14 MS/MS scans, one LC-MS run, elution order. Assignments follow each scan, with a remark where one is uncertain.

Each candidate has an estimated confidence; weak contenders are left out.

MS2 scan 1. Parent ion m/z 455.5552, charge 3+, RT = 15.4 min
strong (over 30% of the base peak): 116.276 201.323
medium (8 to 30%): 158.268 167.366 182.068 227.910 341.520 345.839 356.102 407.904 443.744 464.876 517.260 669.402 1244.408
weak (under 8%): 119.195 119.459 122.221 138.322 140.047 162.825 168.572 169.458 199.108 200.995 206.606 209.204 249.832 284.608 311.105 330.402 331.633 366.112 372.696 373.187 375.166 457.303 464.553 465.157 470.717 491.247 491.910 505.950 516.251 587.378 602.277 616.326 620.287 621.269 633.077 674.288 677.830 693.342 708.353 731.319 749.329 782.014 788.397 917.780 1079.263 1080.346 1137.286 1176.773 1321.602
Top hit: KVSSN[Deamidated]VQ[Deamidated]ETNEK [50%]
Measured neutral mass: 1363.644 Da
Identified fragments: 491.247 = y4; 620.287 = y5; 749.329 = y6; 375.166 = y6++; 517.260 = b5; 616.326 = b6; 373.187 = b7++; 602.277 = y5-H2O; 731.319 = y6-H2O

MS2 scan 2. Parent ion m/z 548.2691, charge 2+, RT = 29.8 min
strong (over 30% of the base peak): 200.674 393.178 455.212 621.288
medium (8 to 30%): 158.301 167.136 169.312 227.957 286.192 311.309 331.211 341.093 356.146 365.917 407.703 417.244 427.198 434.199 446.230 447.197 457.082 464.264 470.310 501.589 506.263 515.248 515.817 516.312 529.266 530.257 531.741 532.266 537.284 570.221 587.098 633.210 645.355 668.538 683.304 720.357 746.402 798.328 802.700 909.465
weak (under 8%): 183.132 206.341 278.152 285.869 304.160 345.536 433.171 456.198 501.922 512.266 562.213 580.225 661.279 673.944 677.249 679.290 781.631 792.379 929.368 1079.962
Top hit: AN[Deamidated]YTEVIER [98%]
Explained intensity: 16%
Bond coverage: 6 of 8
Organism: Bombyx mori
Measured neutral mass: 1094.524 Da
Identified fragments: 304.160 = y2; 417.244 = y3; 516.312 = y4; 645.355 = y5; 746.402 = y6; 909.465 = y7; 580.225 = b5; 679.290 = b6; 792.379 = b7; 446.230 = y7-H2O++; 433.171 = b4-H2O; 562.213 = b5-H2O; 661.279 = b6-H2O

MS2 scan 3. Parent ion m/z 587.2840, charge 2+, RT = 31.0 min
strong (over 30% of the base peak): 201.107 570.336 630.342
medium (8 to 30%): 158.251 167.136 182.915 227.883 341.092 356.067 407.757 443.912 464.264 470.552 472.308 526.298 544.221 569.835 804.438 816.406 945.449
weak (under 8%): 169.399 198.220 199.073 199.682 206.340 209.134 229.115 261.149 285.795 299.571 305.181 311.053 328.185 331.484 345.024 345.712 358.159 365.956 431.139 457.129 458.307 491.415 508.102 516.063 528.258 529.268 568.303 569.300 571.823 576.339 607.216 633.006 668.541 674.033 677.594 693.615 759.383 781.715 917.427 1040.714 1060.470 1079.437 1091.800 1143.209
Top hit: IDQ[Deamidated]GQ[Deamidated]PIDTGK [75%]
Measured neutral mass: 1172.553 Da
Identified fragments: 305.181 = y3; 630.342 = y6; 759.383 = y7; 816.406 = y8; 945.449 = y9; 1060.470 = y10; 229.115 = b2; 358.159 = b3; 544.221 = b5

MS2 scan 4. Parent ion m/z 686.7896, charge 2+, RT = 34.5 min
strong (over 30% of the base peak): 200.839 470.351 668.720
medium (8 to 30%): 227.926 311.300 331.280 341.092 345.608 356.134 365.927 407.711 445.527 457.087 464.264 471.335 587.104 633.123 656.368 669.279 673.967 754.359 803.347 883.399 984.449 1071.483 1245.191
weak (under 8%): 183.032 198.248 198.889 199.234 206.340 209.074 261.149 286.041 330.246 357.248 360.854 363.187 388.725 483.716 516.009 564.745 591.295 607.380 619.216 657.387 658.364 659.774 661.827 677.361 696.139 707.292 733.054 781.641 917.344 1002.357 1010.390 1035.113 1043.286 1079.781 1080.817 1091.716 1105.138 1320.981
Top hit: N[Deamidated]N[Deamidated]ASTEYDLSEK [80%]
Measured neutral mass: 1371.565 Da
Identified fragments: 363.187 = y3; 591.295 = y5; 754.359 = y6; 883.399 = y7; 984.449 = y8; 1071.483 = y9; 619.216 = b6; 1010.390 = b9; 483.716 = y8-H2O++

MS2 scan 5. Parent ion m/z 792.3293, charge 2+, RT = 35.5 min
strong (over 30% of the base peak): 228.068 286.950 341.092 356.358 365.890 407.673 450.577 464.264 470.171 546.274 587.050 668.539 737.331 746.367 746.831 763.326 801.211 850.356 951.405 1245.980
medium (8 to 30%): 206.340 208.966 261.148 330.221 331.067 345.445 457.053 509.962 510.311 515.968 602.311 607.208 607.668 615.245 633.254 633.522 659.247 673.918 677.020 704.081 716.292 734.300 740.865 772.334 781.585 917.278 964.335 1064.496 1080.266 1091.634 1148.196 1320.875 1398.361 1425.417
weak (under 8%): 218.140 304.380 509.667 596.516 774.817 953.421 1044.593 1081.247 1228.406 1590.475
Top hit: ADAC[+58.0055]TLTSC[+58.0055]PTEAGK [85%]
Measured neutral mass: 1582.644 Da
Identified fragments: 602.311 = y6; 763.326 = y7; 850.356 = y8; 951.405 = y9; 1064.496 = y10; 633.254 = b6; 734.300 = b7; 615.245 = b6-H2O; 716.292 = b7-H2O; 964.335 = b9-H2O

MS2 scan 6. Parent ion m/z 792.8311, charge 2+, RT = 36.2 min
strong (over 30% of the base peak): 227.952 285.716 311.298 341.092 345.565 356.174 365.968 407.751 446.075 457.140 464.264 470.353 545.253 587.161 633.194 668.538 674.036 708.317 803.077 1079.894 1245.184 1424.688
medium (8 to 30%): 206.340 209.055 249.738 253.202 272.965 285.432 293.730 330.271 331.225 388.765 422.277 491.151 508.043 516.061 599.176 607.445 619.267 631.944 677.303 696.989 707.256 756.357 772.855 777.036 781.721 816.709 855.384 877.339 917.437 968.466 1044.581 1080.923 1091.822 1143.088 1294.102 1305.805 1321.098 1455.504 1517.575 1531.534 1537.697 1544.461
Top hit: C[+58.0055]PDNELFYPGDQ[+0.9840]K [50%]
Measured neutral mass: 1583.648 Da
Identified fragments: 545.253 = y5; 708.317 = y6; 855.384 = y7; 968.466 = y8; 877.339 = b7; 599.176 = b5-H2O

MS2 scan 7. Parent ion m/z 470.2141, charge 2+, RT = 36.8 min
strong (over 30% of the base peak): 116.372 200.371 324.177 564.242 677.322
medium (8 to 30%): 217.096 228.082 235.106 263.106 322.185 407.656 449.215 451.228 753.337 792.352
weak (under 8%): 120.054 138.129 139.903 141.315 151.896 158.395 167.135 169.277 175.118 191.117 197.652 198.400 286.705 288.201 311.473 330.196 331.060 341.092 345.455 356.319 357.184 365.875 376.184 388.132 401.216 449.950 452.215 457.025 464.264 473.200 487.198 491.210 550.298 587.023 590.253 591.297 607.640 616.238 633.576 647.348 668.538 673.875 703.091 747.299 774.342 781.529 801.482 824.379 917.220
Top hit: DFIDC[+58.0055]IR [80%]
Measured neutral mass: 938.414 Da
Identified fragments: 175.118 = y1; 288.201 = y2; 449.215 = y3; 564.242 = y4; 677.322 = y5; 376.184 = b3; 491.210 = b4; 473.200 = b4-H2O; 747.299 = b6-H2O; 235.106 = a2

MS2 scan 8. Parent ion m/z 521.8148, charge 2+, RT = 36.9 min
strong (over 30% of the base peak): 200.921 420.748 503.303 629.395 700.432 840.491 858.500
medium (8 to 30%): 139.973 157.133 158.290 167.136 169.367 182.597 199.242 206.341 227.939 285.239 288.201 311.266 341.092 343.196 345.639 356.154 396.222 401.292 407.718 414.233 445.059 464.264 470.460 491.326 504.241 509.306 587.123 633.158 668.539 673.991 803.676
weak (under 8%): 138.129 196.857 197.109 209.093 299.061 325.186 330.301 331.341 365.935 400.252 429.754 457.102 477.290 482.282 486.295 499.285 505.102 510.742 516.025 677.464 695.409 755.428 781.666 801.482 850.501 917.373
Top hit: ALGTAIDLIR [99%]
Explained intensity: 41%
Bond coverage: 6 of 9
Measured neutral mass: 1041.615 Da
Identified fragments: 288.201 = y2; 629.395 = y5; 700.432 = y6; 801.482 = y7; 858.500 = y8; 429.754 = y8++; 486.295 = y9++; 343.196 = b4; 414.233 = b5; 755.428 = b8; 499.285 = y4-NH3; 840.491 = y8-H2O; 420.748 = y8-H2O++; 477.290 = y9-H2O++; 325.186 = b4-H2O; 396.222 = b5-H2O; 509.306 = b6-H2O; 850.501 = b9-H2O; 157.133 = a2

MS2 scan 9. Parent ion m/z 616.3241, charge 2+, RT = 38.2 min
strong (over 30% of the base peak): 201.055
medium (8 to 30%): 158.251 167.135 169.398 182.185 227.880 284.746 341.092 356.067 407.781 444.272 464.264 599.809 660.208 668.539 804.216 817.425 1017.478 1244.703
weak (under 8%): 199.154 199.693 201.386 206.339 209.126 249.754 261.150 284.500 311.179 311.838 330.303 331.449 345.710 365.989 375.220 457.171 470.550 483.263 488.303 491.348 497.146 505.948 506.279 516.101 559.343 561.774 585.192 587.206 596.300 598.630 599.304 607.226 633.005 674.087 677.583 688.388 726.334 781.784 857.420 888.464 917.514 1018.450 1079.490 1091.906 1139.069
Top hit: LTEAEEAIIN[Deamidated]K [60%]
Measured neutral mass: 1230.634 Da
Identified fragments: 375.220 = y3; 488.303 = y4; 559.343 = y5; 688.388 = y6; 817.425 = y7; 888.464 = y8; 857.420 = b8; 726.334 = b7-H2O

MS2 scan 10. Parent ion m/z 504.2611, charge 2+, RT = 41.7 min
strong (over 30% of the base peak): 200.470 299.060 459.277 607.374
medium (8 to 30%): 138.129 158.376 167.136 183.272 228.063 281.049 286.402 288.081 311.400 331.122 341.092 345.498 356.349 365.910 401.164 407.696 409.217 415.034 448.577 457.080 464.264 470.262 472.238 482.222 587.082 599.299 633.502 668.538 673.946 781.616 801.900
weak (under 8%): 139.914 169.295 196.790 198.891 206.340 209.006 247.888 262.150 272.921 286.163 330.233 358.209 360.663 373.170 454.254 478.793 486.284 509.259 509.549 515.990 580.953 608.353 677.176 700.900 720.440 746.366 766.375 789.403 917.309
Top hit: N[Deamidated]GN[Deamidated]LVVFSR [25%]
Measured neutral mass: 1006.508 Da
Identified fragments: 262.150 = y2; 409.217 = y3; 720.440 = y6; 288.081 = b3; 401.164 = b4; 599.299 = b6; 746.366 = b7; 482.222 = b5-H2O; 373.170 = a4

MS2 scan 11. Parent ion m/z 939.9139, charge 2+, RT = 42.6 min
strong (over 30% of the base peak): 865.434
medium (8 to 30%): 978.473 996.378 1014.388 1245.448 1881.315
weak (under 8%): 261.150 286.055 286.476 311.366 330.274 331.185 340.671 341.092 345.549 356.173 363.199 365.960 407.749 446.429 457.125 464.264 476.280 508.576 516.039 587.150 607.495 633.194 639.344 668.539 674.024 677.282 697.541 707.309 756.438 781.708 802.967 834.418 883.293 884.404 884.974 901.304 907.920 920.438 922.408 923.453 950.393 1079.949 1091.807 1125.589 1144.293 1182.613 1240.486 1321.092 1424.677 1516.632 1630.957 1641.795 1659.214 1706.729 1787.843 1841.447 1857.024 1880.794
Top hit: SSMDM[Oxidation]Q[Deamidated]GFIPEYLSTR [65%] / SSM[Oxidation]DMQ[Deamidated]GFIPEYLSTR [20%]
These differ only in where the modification sits.
Measured neutral mass: 1877.813 Da
Identified fragments for the first candidate: 363.199 = y3; 476.280 = y4; 639.344 = y5; 865.434 = y7; 1125.589 = y9; 1182.613 = y10; 901.304 = b8; 1014.388 = b9; 1240.486 = b11; 1516.632 = b13; 883.293 = b8-H2O; 950.393 = b9-CH4SO; 996.378 = b9-H2O; 907.920 = parent-CH4SO++

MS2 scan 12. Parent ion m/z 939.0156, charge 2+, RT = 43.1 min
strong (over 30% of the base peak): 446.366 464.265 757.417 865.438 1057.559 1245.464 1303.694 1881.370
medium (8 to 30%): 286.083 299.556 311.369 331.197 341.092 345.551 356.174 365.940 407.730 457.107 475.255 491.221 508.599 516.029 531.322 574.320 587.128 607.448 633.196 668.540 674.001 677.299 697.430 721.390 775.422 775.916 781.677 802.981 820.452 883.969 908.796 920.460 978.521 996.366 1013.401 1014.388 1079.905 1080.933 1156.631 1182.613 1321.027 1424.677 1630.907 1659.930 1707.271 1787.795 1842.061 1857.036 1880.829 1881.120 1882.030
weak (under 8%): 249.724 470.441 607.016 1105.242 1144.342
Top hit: DLVFVFVDGKPQ[Deamidated]GVLSR [85%]
Explained intensity: 19%
Bond coverage: 7 of 16
Measured neutral mass: 1876.017 Da
Identified fragments: 531.322 = y5; 757.417 = y7; 1057.559 = y10; 1156.631 = y11; 1303.694 = y12; 775.422 = y14++; 475.255 = b4; 574.320 = b5; 721.390 = b6; 820.452 = b7

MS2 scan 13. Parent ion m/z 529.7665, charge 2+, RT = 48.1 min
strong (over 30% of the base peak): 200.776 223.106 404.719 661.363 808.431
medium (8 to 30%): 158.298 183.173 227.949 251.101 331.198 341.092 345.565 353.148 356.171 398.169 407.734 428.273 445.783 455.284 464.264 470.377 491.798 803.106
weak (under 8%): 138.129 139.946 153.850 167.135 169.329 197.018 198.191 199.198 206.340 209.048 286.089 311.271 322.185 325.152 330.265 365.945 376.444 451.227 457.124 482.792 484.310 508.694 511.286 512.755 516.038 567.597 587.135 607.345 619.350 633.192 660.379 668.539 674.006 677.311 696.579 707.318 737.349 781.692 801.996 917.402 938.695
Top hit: SYFPIQ[Deamidated]FR [85%]
Explained intensity: 42%
Bond coverage: 4 of 7
Measured neutral mass: 1057.518 Da
Identified fragments: 322.185 = y2; 451.227 = y3; 661.363 = y5; 808.431 = y6; 404.719 = y6++; 251.101 = b2; 398.169 = b3; 737.349 = b6; 223.106 = a2

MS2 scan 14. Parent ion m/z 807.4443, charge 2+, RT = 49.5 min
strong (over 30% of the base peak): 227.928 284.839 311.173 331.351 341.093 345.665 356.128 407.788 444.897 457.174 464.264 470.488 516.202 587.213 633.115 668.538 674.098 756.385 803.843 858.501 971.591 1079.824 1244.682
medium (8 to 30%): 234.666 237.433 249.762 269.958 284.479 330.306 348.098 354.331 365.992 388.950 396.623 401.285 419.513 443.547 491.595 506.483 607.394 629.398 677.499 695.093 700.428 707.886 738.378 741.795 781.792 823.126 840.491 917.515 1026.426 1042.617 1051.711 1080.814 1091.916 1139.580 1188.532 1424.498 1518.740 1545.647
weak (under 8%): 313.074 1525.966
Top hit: GTNIDAALGTAIDLIR [90%]
Explained intensity: 15%
Bond coverage: 6 of 15
Measured neutral mass: 1612.874 Da
Identified fragments: 401.285 = y3; 629.398 = y5; 700.428 = y6; 858.501 = y8; 971.591 = y9; 1042.617 = y10; 756.385 = b8; 840.491 = y8-H2O; 738.378 = b8-H2O

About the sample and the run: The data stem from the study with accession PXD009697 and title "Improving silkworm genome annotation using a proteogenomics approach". The sample comes from Bombyx mori. Protein digestion was performed with trypsin. Which instrument? LTQ Orbitrap.